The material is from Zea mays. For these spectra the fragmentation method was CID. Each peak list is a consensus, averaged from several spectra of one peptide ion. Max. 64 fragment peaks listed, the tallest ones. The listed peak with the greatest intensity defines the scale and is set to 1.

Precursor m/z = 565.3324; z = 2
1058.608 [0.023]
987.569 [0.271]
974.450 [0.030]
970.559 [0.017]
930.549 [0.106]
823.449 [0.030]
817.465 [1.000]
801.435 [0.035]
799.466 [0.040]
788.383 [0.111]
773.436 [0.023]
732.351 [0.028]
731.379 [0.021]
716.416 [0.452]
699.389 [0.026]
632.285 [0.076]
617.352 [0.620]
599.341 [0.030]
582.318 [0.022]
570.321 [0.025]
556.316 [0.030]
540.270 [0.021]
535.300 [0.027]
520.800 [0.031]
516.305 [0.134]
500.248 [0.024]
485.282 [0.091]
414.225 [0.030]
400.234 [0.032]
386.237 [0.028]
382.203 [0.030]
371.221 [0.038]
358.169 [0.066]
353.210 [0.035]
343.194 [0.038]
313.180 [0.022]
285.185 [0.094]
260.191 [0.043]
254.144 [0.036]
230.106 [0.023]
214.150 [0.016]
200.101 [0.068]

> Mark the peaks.
260.191: y2+, 516.305: y4+, 617.352: y5+, 716.416: y6+, 817.465: y7+, 930.549: y8+, 987.569: y9+, 1058.608: y10+, 200.101: b3+, 313.180: b4+, 414.225: b5+, 371.221: y3-NH3+, 599.341: y5-H2O+, 699.389: y6-NH3+, 799.466: y7-H2O+, 400.234: y7-H2O++, 970.559: y9-NH3+, 485.282: y9-H2O++, 520.800: y10-H2O++, 285.185: a4+, 386.237: a5+, 556.316: precursor-H2O++, 230.106: internal TQ, 343.194: internal AGLT, 358.169: internal TQQ

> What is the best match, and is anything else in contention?
AAGLTVTQQIK - 99%